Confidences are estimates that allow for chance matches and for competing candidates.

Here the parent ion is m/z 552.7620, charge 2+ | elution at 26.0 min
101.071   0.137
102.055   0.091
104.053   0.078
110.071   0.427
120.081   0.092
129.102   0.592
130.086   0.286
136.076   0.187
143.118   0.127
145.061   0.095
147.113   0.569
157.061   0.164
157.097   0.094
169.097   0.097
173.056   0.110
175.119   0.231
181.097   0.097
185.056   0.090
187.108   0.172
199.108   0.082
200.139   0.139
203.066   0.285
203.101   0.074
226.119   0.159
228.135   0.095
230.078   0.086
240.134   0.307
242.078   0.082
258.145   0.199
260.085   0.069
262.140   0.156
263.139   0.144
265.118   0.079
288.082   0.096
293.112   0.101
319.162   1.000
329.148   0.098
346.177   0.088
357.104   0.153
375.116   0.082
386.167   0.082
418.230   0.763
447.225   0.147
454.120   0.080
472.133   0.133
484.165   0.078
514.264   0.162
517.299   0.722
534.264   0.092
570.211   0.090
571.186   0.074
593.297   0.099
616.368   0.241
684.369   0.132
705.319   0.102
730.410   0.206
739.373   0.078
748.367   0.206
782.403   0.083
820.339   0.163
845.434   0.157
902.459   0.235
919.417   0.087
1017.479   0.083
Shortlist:
1) SN[Deamidated]GDNVVVGDK, probability 99%
Formula: C44H73N13O20
Precursor error: -0.0 ppm
Precursor neutral mass: 1103.509 Da
Order not shown by the fragments: none
Fragment ions:
m/z 319.162: y3
m/z 418.230: y4
m/z 517.299: y5
m/z 129.102: y1-H2O
m/z 147.113: y1
m/z 130.086: y1-NH3
m/z 203.066: b2
m/z 616.368: y6
m/z 902.459: y9
m/z 730.410: y7
m/z 845.434: y8
m/z 262.140: y2
m/z 357.104: b4-H2O
m/z 472.133: b5-NH3
m/z 173.056: int N[Deamidated]G
m/z 329.148: int DNV
m/z 288.082: int N[Deamidated]GD
m/z 145.061: int N[Deamidated]G-CO
m/z 157.097: int VG
m/z 185.056: b2-H2O
m/z 570.211: b6-H2O
m/z 230.078: int DN
m/z 1017.479: y10
m/z 242.078: b3-H2O
m/z 386.167: int GDNV
m/z 375.116: b4
m/z 260.085: b3

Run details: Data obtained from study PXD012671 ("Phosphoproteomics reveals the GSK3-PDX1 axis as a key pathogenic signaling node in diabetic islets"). Organisms in this study: Homo sapiens and Mus musculus. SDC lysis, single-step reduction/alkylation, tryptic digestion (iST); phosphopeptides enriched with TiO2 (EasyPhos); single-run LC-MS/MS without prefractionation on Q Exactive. The sample: material: pancreatic islets. Proteolytic enzyme: trypsin. These are HCD spectra acquired on Q Exactive.